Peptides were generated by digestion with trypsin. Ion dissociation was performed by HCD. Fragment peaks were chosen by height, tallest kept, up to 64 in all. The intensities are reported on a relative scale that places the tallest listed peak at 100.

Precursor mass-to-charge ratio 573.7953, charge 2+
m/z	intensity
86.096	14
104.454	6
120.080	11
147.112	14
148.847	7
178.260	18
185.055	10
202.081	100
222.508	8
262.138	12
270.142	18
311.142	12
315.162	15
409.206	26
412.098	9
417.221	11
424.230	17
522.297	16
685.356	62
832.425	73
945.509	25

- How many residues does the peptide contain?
  9 residues.

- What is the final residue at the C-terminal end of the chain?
  That is lysine (K).

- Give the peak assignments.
  y(1) +K (147.112), y(2) +D (262.138), y(3) +F (409.206), y(4) +L (522.297), y(5) +Y (685.356), y(6) +F (832.425), y(7) +I (945.509), b(2) +SN (202.081), b(3) +I (315.162), b(2)-NH3 (185.055), imm. L/I (86.096), imm. F (120.080)

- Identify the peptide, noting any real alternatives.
  - SNIFYLFDK: 99%

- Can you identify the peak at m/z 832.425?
  Assignment for m/z 832.425: y(6), i.e. the last 6 residues (FYLFDK), charge 1+.

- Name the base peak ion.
  The identity of the m/z 202.081 peak is b(2): the first 2 residues (SN), charge 1+.

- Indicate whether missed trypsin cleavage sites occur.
  Zero.